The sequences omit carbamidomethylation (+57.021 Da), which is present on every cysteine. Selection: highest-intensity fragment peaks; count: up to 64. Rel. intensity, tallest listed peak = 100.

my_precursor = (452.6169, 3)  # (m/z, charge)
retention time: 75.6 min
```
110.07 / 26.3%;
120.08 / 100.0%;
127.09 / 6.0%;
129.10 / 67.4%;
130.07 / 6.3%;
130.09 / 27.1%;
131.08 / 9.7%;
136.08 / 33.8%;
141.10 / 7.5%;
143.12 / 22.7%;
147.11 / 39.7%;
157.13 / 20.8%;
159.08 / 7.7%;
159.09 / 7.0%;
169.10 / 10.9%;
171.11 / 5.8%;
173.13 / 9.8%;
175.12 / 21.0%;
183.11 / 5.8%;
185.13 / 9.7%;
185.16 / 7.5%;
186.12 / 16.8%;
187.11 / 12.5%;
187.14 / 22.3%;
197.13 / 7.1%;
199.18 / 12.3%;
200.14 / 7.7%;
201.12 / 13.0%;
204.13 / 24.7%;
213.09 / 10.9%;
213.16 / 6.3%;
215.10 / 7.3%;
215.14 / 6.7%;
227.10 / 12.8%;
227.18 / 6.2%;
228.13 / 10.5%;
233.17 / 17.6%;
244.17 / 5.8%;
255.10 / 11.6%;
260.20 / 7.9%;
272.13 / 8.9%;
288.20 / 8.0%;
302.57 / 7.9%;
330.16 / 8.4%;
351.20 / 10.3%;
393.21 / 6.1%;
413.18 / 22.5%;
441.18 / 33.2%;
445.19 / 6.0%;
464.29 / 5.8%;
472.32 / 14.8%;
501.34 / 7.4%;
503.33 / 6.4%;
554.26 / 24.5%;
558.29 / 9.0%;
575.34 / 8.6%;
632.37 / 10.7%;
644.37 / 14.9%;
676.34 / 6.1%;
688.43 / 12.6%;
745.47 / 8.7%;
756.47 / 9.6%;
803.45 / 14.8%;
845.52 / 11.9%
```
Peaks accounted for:
* 129.10 = y1-18
* 147.11 = y1
* 130.09 = y1-17
* 157.13 = a2
* 845.52 = y7
* 185.13 = b2
* 503.33 = y4
* 464.29 = y8-17(2+)
ID: ALINVTQIVTRK
How sure: highly likely, 90%
Modifications: none; Chemical formula: C60H110N18O17; Monoisotopic mass: 1354.8296 Da; Intensity explained: 20%; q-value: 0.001; Source protein: Death domain-containing protein (GEV33_011212, A0A8J6L931); Residues: 110-121; Precursor neutral mass: 1354.829 Da; Stretches of unproven order: A1-L2, I3-V5, T6-I8, V9-R11

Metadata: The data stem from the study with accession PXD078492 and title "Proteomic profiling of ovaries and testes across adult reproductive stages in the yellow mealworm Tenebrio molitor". Species of origin: Tenebrio molitor. Cleavage enzyme: trypsin. The spectra come from Q Exactive HF, and fragmentation was by HCD.